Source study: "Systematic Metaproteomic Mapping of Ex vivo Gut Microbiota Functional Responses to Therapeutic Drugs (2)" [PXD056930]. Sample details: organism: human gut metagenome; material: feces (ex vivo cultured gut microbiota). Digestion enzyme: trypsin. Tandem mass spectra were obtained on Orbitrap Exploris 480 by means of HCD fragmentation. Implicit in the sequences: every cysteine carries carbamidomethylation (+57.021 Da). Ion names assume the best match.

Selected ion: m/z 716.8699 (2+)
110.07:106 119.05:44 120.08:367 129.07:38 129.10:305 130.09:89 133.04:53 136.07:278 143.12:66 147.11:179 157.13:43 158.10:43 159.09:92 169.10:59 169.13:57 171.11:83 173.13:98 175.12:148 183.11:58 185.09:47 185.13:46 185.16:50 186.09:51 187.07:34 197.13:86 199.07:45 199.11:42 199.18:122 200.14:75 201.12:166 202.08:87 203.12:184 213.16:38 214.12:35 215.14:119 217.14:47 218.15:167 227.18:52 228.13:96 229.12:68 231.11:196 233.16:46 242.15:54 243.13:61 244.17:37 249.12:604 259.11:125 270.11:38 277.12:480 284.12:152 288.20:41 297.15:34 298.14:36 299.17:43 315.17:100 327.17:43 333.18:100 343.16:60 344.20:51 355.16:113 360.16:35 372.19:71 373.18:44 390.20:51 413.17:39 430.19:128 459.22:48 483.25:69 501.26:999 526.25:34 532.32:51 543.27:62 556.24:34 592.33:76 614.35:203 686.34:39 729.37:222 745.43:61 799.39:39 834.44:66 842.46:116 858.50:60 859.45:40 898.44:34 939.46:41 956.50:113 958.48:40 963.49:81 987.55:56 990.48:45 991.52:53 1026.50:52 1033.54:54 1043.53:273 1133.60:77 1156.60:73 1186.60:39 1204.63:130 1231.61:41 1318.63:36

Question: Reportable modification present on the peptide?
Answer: The answer is no.

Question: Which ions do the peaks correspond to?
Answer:
147.11: y1
218.15: y2
333.18: y3
501.26: y5
614.35: y6
729.37: y7
842.46: y8
956.50: y9
1043.53: y10
277.12: b2
390.20: b3
129.10: y1-18
130.09: y1-17
200.14: y2-18
201.12: y2-17
315.17: y3-18
483.25: y5-18
1026.50: y10-17
259.11: b2-18
372.19: b3-18
459.22: b4-18
686.34: b6-18
249.12: a2
169.10: internal PA
187.07: internal AD
202.08: internal SN
228.13: internal NL
229.12: internal LD
284.12: internal PAD
343.16: internal NLD
355.16: internal PADA
430.19: internal SNLD
120.08: imm F

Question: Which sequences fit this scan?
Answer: EFISNLDIPADAK, 0.99

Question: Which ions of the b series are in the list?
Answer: b2 and b3.

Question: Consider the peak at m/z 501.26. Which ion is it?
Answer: m/z 501.26 is y5: the last 5 residues (PADAK), charge 1+.

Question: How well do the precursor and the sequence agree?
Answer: Computed m/z 716.8696, giving +0.5 ppm error.